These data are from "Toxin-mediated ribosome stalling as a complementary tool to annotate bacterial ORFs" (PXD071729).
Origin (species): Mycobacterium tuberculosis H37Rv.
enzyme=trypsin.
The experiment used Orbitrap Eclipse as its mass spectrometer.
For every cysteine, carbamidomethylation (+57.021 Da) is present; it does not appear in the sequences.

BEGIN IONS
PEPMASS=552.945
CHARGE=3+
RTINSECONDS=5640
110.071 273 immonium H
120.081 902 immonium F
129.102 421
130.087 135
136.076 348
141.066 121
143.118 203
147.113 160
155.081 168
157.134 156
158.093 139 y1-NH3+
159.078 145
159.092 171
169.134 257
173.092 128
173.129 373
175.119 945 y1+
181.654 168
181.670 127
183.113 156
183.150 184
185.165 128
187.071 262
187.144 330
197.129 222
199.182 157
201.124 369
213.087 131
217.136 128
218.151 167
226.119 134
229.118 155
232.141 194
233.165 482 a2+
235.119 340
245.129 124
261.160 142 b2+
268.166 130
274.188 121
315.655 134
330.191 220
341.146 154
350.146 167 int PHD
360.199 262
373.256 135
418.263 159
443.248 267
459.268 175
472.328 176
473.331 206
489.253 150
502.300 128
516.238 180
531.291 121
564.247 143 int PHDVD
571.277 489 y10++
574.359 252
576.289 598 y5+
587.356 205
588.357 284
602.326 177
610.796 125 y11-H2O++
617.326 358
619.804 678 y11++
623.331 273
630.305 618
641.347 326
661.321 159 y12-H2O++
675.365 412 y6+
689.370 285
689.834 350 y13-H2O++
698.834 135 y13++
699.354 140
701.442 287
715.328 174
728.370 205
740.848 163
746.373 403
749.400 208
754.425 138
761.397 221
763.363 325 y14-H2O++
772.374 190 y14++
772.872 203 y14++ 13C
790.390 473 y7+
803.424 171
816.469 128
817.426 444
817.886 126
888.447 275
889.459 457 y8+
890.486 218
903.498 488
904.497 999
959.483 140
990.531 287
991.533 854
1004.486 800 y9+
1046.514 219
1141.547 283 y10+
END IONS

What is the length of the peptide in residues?
Its length is 15 residues.

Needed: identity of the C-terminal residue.
Arginine (R)

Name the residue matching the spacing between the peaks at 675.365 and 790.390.
Between the peaks lies a gap of 115.025, matching aspartate (D), for which the residue mass is 115.027.

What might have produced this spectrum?
IFGTPHDVDVGALCR
Chance of being right: 99%